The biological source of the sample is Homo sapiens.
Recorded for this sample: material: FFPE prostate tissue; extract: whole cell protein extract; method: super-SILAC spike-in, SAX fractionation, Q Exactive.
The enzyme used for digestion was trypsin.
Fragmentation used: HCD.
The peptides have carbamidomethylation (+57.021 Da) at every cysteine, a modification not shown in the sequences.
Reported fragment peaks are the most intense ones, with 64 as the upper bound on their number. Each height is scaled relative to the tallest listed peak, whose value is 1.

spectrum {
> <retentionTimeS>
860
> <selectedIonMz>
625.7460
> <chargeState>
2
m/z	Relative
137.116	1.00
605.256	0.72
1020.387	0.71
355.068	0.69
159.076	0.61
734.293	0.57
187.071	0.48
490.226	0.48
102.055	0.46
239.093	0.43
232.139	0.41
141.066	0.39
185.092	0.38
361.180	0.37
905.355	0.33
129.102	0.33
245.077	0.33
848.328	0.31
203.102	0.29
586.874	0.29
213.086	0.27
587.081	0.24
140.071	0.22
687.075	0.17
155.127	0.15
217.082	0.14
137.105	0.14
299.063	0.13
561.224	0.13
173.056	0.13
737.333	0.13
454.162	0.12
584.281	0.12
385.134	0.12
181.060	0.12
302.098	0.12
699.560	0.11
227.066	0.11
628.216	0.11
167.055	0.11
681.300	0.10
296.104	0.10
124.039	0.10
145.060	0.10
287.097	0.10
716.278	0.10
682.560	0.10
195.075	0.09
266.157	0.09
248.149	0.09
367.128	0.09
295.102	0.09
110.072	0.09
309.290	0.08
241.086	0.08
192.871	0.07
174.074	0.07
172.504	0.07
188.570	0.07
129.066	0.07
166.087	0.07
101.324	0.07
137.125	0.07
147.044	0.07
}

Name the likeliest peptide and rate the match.
- ETN[Deamidated]GNEDEEGR (99%)

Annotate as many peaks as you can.
a1 = 102.055, a2 = 203.102, b2-H2O = 213.086, y2 = 232.139, internal N[Deamidated]GN = 287.097, y3 = 361.180, b4-H2O = 385.134, y4 = 490.226, y10(2+) = 561.224, y5 = 605.256, b6-H2O = 628.216, y6-H2O = 716.278, y6 = 734.293, y7 = 848.328, y8 = 905.355, y9 = 1020.387

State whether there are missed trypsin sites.
No missed cleavages.

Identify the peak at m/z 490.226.
m/z 490.226 is due to y4, that is, the last 4 residues (EEGR), charge 1+.

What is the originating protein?
Probable ATP-dependent RNA helicase DDX23 (DDX23, Q9BUQ8), residues 224 to 234.